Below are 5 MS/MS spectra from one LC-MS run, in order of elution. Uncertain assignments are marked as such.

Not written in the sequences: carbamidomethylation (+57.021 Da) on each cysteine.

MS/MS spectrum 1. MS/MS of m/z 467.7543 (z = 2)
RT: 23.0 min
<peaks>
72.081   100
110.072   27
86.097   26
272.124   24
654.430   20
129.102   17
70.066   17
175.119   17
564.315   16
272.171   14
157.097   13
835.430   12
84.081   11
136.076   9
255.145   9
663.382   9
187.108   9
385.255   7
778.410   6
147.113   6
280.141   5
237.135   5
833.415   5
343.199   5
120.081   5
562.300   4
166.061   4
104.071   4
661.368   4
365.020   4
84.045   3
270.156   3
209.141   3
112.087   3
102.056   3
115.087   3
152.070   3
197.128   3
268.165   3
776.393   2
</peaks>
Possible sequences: unknown

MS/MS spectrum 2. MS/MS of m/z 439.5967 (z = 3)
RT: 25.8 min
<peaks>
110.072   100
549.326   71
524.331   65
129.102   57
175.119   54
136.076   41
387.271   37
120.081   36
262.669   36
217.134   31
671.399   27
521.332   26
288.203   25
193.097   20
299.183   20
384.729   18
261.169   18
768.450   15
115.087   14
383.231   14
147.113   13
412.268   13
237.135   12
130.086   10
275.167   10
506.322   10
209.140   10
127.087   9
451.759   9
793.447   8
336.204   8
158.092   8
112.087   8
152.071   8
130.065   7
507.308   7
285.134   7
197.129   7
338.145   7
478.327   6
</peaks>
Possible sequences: {"(+43.01)-VRLHPFHVIR": "85%"}
Formula: C61H97N21O12
Calculated mass: 1315.7626 Da
Error: +4.3 ppm
Bonds covered: 8 of 9
Order taken from the database: V1-R2
Fragment matches: 110.072 = imm H; 112.087 = imm R-NH3; 115.087 = a1; 120.081 = imm F; 158.092 = y1-NH3; 175.119 = y1; 209.140 = HV-CO internal; 237.135 = HV internal; 262.669 = y4^2; 275.167 = b4^2; 285.134 = FH internal; 288.203 = y2; 299.183 = b2; 336.204 = y5^2; 384.729 = y6^2; 387.271 = y3; 412.268 = b3; 506.322 = y4-H2O; 507.308 = y4-NH3; 521.332 = a4; 524.331 = y4; 549.326 = b4; 671.399 = y5; 768.450 = y6; 793.447 = b6

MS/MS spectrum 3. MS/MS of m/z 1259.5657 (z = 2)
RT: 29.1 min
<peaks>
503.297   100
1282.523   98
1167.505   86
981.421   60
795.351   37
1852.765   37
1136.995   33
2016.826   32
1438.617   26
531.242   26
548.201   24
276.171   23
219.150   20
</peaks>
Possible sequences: {"VFKQYANDNGVDGEWTYD(-18.01)DATK": "15%", "VFKQYANDNGVDGEWTYDD(-18.01)ATK": "15%", "VFKQYANDNGVDGEWTYDDAT(-18.01)K": "5%"}
Positional isomers that this scan does not fully resolve.
Fragment matches under the best match: 219.150 = a2; 276.171 = FK internal; 503.297 = b4; 531.242 = y5; 795.351 = y7; 981.421 = y8; 1167.505 = y10; 1282.523 = y11; 1438.617 = y13; 1852.765 = y17

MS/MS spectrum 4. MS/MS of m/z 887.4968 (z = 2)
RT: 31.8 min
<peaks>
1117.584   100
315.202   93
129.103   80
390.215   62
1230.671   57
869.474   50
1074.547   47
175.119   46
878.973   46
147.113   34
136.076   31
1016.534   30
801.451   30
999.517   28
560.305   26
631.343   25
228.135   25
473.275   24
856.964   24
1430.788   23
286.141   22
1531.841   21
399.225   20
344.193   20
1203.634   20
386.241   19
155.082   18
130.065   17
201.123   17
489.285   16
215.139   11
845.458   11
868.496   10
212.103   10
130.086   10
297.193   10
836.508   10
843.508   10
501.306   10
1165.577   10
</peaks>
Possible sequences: {"(+43.01)-KATSLLTQSGLASSAPAK": "65%", "K(+43.01)ATSLLTQSGLASSAPAK": "20%"}
Positional isomers that this scan does not fully resolve.
Protein match: Ribosomal L1 domain-containing protein 1 (Rsl1d1, Q8BVY0)
Position in protein: 308-325
Taxon: Mus musculus
Fragment matches under the best match: 129.103 = y1-H2O; 130.086 = y1-NH3; 147.113 = y1; 201.123 = y2-NH3; 215.139 = LT internal; 297.193 = y3-H2O; 315.202 = y3; 344.193 = b3; 386.241 = y4; 473.275 = y5; 560.305 = y6; 631.343 = y7; 801.451 = y9; 868.496 = b8-H2O; 869.474 = b8-NH3; 878.973 = p-NH3^2; 999.517 = y11-NH3; 1016.534 = y11; 1117.584 = y12; 1230.671 = y13; 1430.788 = y15; 1531.841 = y16

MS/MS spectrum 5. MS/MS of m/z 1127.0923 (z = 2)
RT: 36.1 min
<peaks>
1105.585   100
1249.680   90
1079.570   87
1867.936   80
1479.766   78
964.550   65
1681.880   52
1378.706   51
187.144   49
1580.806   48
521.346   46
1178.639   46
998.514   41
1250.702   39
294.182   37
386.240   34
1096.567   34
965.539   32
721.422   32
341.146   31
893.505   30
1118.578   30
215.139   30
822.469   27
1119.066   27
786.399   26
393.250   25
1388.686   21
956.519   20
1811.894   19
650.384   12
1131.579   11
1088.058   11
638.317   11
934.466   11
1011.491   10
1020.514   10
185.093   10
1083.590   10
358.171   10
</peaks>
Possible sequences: {"TLK(+43.01)GETTTEAVDAATAEKVFK": "65%", "(+43.01)-TLKGETTTEAVDAATAEKVFK": "25%"}
Positional isomers that this scan does not fully resolve.
Protein match: Immunoglobulin G-binding protein G (spg, P06654)
Position in protein: 237-257
Taxon: Streptococcus sp.
Fragment matches under the best match: 187.144 = a2; 215.139 = b2; 294.182 = y2; 358.171 = K(+43.01)GE internal; 386.240 = b3; 393.250 = y3; 521.346 = y4; 650.384 = y5; 721.422 = y6; 822.469 = y7; 893.505 = y8; 934.466 = y18^2; 964.550 = y9; 1011.491 = y19-NH3^2; 1079.570 = y10; 1118.578 = p-NH3^2; 1178.639 = y11; 1249.680 = y12; 1378.706 = y13; 1479.766 = y14; 1580.806 = y15; 1681.880 = y16; 1867.936 = y18

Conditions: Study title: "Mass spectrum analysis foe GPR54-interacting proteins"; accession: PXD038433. Sample origin: Mus musculus. The sample: strain: RAW264.7; material: macrophage cell line whole-cell lysate; time: 20 minutes; extract: anti-Gpr54 immunoprecipitation, on-bead tryptic digest. The proteins underwent trypsin digestion. The instrument in this experiment was Q Exactive; ions were fragmented by HCD.